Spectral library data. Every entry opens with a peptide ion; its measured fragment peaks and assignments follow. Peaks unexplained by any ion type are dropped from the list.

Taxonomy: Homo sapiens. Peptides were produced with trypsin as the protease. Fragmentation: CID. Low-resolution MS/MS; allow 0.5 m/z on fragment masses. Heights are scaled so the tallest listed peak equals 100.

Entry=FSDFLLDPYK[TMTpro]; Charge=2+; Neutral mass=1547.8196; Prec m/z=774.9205
451.45/14 "y1";
582.34/3 "a5";
592.33/4 "b5-H2O";
610.35/12 "b5";
611.40/3 "b5 iso1";
614.43/5 "y2";
705.33/8 "b6-H2O";
711.58/100 "y3";
712.44/11 "y3 iso1";
723.46/22 "b6";
724.46/4 "b6 iso1";
766.12/5 "precursor-H2O++";
820.56/7 "b7-H2O";
826.55/48 "y4";
827.49/8 "y4 iso1";
838.54/59 "b7";
839.53/7 "b7 iso1";
939.65/20 "y5";
940.50/4 "y5 iso1";
1052.79/4 "y6";
1098.62/6 "b9"
$$$$
Match confidence: very high

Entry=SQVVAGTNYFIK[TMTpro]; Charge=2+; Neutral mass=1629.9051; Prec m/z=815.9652
315.21/17 "b3";
414.31/11 "b4";
451.41/100 "y1";
485.31/14 "b5";
564.52/53 "y2";
643.48/9 "b7";
659.02/31 "y9++";
708.56/20 "y10++";
711.57/60 "y3";
712.56/12 "y3 iso1";
739.52/9 "b8-H2O";
757.56/9 "b8";
807.03/38 "precursor-H2O++";
874.66/34 "y4";
902.55/10 "b9-H2O";
920.59/24 "b9";
921.55/8 "b9 iso1";
988.75/35 "y5";
1049.71/14 "b10-H2O";
1067.69/21 "b10";
1089.77/19 "y6";
1146.85/80 "y7";
1147.82/13 "y7 iso1";
1162.73/23 "b11-H2O";
1163.79/15 "b11-H2O iso1";
1180.79/44 "b11";
1181.78/12 "b11 iso1";
1217.93/60 "y8";
1316.92/15 "y9"
$$$$
Match confidence: very high

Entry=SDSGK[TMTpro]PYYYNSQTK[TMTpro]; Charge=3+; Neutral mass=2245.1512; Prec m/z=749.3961
451.40/52 "y1";
552.47/85 "y2";
553.40/22 "y2 iso1";
602.11/56 "b8++";
680.54/26 "y3";
683.45/45 "b9++";
734.79/100 "y9++";
740.60/21 "b10++";
767.53/48 "y4";
768.50/13 "y4 iso1";
779.56/83 "b5";
780.50/30 "b5 iso1";
784.22/39 "b11++";
847.96/16 "b12++";
881.63/46 "y5";
882.61/21 "y5 iso1";
898.79/48 "b13++";
1039.68/17 "b7";
1044.77/26 "y6";
1045.82/21 "y6 iso1";
1202.71/14 "b8"
$$$$
Match confidence: very high

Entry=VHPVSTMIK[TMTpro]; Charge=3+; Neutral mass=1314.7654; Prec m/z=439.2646
282.85/32 "y2++";
348.30/4 "y3++";
367.84/11 "b7-H2O++";
376.82/19 "b7++";
424.41/15 "b8-H2O++";
433.29/25 "b4 or b8++";
451.42/100 "y1";
452.39/12 "y1 iso1";
540.54/3 "y7++";
564.53/20 "y2";
565.52/4 "y2 iso1";
603.39/2 "b6-H2O";
621.49/5 "b6";
622.47/1 "b6 iso1";
734.45/4 "b7-H2O";
752.48/46 "b7";
753.49/13 "b7 iso1"
$$$$
Match confidence: very high